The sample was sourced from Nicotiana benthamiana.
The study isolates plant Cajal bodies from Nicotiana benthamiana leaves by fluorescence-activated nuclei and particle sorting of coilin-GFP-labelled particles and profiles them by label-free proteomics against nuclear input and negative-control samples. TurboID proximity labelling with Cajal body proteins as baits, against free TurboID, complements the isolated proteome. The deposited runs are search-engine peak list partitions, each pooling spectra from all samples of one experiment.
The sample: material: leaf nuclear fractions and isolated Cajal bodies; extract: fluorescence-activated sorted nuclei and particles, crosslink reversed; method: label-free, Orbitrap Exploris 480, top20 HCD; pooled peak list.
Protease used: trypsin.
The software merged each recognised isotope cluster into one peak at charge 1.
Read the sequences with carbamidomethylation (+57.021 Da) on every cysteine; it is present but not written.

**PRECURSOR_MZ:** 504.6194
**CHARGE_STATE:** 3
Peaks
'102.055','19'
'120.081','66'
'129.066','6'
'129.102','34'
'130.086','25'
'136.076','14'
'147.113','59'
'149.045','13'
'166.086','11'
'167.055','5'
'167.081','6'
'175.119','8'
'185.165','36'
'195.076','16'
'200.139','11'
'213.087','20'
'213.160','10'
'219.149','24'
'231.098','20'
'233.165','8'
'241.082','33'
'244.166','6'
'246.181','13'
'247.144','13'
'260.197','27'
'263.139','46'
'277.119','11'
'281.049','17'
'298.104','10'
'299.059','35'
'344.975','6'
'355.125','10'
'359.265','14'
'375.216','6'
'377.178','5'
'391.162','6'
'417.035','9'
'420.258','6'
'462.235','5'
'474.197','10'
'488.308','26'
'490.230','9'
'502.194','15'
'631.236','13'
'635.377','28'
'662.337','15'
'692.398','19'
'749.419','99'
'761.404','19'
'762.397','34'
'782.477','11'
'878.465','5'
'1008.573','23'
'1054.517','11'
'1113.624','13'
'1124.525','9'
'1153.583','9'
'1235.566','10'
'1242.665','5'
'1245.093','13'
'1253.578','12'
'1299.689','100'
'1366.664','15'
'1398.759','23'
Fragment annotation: 147.113 = y1 +K; 246.181 = y2 +V; 1113.624 = y10; 1242.665 = y11 +E; 1299.689 = y12 +G; 1398.759 = y13 +V; 213.160 = b2 +LV; 129.102 = y1-H2O; 130.086 = y1-NH3; 185.165 = a2; 102.055 = E immonium
Plausible peptides:
1. LVGESELGRPEVVK: probable
Modified residues: none
Molecular formula: C66H114N18O22
Error: +0.6 ppm
Share of listed intensity explained: 27%
Bond coverage: 6 of 13
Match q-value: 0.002
Stretches of unproven order: S5-V12